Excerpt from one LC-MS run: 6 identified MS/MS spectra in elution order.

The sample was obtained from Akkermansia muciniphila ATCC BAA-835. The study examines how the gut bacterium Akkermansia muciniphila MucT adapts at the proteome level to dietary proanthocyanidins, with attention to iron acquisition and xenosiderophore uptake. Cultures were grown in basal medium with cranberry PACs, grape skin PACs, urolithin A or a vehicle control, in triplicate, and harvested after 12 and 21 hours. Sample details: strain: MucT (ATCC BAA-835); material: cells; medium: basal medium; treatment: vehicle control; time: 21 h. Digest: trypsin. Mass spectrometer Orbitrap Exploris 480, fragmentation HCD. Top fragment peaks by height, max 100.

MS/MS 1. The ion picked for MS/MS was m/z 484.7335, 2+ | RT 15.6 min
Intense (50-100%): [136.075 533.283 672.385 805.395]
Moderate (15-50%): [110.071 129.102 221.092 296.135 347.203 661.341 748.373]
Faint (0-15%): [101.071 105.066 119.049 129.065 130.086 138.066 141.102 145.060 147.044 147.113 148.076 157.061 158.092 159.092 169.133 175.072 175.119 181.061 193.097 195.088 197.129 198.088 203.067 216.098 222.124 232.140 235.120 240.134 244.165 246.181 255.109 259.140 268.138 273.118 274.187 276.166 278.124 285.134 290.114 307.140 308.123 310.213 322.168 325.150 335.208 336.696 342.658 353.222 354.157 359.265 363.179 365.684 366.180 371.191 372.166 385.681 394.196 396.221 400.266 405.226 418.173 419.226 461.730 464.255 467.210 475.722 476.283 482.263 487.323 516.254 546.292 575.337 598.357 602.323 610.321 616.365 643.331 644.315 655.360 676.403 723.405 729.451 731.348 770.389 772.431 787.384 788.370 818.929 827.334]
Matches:
1. YGSQWATR: 99%
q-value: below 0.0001
Fragment matches: 175.119 [y1 +R], 276.166 [y2 +T], 347.203 [y3 +A], 533.283 [y4 +W], 661.341 [y5 +Q], 748.373 [y6 +S], 805.395 [y7 +G], 221.092 [b2 +YG], 308.123 [b3 +S], 158.092 [y1-17], 259.140 [y2-17], 516.254 [y4-17], 643.331 [y5-18], 644.315 [y5-17], 322.168 [y5-18^2+], 731.348 [y6-17], 365.684 [y6-18^2+], 366.180 [y6-17^2+], 787.384 [y7-18], 788.370 [y7-17], 394.196 [y7-18^2+], 290.114 [b3-18], 418.173 [b4-18], 193.097 [a2], 475.722 [precursor-18^2+], 145.060 [GS internal], 198.088 [SQ-18 internal], 216.098 [SQ internal], 255.109 [GSQ-18 internal], 273.118 [GSQ internal], 101.071 [Q immonium], 136.075 [Y immonium], 159.092 [W immonium]

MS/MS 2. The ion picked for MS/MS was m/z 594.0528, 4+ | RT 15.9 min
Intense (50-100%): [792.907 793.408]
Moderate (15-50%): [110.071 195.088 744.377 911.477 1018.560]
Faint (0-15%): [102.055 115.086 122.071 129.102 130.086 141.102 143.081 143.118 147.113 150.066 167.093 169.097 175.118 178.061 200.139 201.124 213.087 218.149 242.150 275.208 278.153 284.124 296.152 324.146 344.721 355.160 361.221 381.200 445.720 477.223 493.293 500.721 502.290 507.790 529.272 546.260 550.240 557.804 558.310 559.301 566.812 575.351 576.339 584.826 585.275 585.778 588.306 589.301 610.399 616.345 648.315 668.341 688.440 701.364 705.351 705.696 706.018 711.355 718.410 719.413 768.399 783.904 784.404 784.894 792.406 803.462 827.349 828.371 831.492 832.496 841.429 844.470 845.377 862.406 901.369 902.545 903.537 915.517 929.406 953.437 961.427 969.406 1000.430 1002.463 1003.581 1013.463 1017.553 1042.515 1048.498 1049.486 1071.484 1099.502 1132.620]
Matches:
1. AAVEQRGEDDAVETVDLGDKKK: 99%
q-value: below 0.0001
Fragment matches: 147.113 [y1 +K], 275.208 [y2 +K], 575.351 [y5 +GDK], 688.440 [y6 +L], 344.721 [y6^2+], 803.462 [y7 +D], 1003.581 [y9 +TV], 502.290 [y9^2+], 1132.620 [y10 +E], 566.812 [y10^2+], 616.345 [y11^2+ +V], 668.341 [y18^3+], 711.355 [y19^3+ +E], 744.377 [y20^3+ +V], 143.081 [b2 +AA], 242.150 [b3 +V], 129.102 [y1-18], 130.086 [y1-17], 493.293 [y9-18^2+], 557.804 [y10-18^2+], 115.086 [a2], 102.055 [E immonium]

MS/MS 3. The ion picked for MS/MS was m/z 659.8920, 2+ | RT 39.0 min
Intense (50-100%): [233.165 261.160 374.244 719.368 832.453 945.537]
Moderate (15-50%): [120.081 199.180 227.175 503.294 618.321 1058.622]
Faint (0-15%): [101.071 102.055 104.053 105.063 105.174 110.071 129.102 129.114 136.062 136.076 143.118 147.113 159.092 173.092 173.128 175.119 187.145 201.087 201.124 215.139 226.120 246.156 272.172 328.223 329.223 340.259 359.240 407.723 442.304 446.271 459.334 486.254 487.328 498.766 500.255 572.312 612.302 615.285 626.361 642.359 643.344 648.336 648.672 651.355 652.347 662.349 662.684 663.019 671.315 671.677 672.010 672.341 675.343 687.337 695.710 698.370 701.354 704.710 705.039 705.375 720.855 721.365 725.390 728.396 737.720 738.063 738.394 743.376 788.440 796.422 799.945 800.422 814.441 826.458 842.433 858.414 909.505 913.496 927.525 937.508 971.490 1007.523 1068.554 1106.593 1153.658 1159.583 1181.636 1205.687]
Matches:
1. LFIILTDGSIAR: 99%
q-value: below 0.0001
Fragment matches: 175.119 [y1 +R], 246.156 [y2 +A], 359.240 [y3 +I], 446.271 [y4 +S], 503.294 [y5 +G], 618.321 [y6 +D], 719.368 [y7 +T], 832.453 [y8 +L], 945.537 [y9 +I], 1058.622 [y10 +I], 1205.687 [y11 +F], 261.160 [b2 +LF], 374.244 [b3 +I], 487.328 [b4 +I], 701.354 [y7-18], 814.441 [y8-18], 407.723 [y8-18^2+], 927.525 [y9-18], 233.165 [a2], 459.334 [a4], 173.128 [SI-28 internal], 187.145 [LT-28 internal], 199.180 [II-28 internal], 201.124 [SI internal], 215.139 [LT internal], 227.175 [II internal], 328.223 [ILT internal], 340.259 [IIL internal], 120.081 [F immonium], 129.114 [R immonium]

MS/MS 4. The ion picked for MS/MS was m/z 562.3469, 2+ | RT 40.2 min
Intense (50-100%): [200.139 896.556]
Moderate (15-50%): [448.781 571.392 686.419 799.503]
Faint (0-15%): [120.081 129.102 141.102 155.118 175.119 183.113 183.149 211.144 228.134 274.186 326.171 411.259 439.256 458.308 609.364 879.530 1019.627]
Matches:
1. NIPLDLGLLR: 99%
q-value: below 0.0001
Fragment matches: 175.119 [y1 +R], 458.308 [y4 +GLL], 571.392 [y5 +L], 686.419 [y6 +D], 799.503 [y7 +L], 896.556 [y8 +P], 448.781 [y8^2+], 228.134 [b2 +NI], 879.530 [y8-17], 200.139 [a2], 183.149 [IP-28 internal], 211.144 [IP internal], 326.171 [PLD internal], 439.256 [IPLD internal], 609.364 [PLDLGL internal]

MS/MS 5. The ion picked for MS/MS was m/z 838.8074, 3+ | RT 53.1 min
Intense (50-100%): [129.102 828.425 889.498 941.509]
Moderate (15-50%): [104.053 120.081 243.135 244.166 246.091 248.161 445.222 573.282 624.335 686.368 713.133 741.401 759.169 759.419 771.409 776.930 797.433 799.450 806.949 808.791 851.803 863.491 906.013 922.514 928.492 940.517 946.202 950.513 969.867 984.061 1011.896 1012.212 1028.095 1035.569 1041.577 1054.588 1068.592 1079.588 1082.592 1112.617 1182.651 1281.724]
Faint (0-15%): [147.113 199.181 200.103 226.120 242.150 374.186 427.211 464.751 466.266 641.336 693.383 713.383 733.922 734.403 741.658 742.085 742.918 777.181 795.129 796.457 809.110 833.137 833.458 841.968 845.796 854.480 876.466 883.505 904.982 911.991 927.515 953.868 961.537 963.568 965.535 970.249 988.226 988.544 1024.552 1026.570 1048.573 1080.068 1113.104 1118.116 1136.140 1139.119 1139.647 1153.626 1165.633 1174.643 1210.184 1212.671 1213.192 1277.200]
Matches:
1. MNTLEKLYLALRDLSPAVELPK: 90%
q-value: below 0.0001
Fragment matches: 147.113 [y1 +K], 244.166 [y2 +P], 1068.592 [y10], 963.568 [y17^2+], 1028.095 [y18^2+ +E], 795.129 [y21^3+ +NTL], 246.091 [b2 +MN], 965.535 [b17^2+], 1079.588 [b19^2+ +VE], 129.102 [y1-18], 833.137 [precursor-17^3+], 104.053 [M immonium]

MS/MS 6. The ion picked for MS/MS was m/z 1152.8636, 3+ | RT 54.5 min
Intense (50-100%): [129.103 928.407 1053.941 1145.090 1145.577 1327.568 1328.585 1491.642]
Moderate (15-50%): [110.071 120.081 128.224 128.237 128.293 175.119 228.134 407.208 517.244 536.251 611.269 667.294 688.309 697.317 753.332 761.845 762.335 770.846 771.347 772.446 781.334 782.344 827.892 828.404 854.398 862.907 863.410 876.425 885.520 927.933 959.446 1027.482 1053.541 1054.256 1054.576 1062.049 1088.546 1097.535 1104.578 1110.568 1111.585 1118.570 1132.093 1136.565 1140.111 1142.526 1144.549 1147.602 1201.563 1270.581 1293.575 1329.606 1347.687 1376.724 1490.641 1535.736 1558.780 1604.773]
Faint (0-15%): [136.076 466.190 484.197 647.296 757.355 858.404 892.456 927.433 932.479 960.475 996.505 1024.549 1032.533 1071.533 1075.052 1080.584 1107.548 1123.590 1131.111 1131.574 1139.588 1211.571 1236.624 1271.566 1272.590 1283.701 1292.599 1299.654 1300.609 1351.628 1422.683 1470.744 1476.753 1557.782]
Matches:
1. MHTNPPSDVGNAATFIAEIYGQDVFNMETMR: 99%
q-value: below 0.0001
Fragment matches: 175.119 [y1 +R], 407.208 [y3 +TM], 536.251 [y4 +E], 667.294 [y5 +M], 781.334 [y6 +N], 928.407 [y7 +F], 1027.482 [y8 +V], 1327.568 [y11 +GQD], 1490.641 [y12 +Y], 484.197 [b4], 611.269 [b12^2+], 697.317 [b14^2+ +AT], 770.846 [b15^2+ +F], 862.907 [b17^2+ +IA], 927.433 [b18^2+ +E], 466.190 [b4-18], 688.309 [b14-18^2+], 761.845 [b15-18^2+], 762.335 [b15-17^2+], 854.398 [b17-17^2+], 1329.606 [b25-18^2+], 110.071 [H immonium], 120.081 [F immonium], 136.076 [Y immonium], 771.347 [b15^2+ M+1], 863.410 [b17^2+ M+1], 1491.642 [y12 M+1]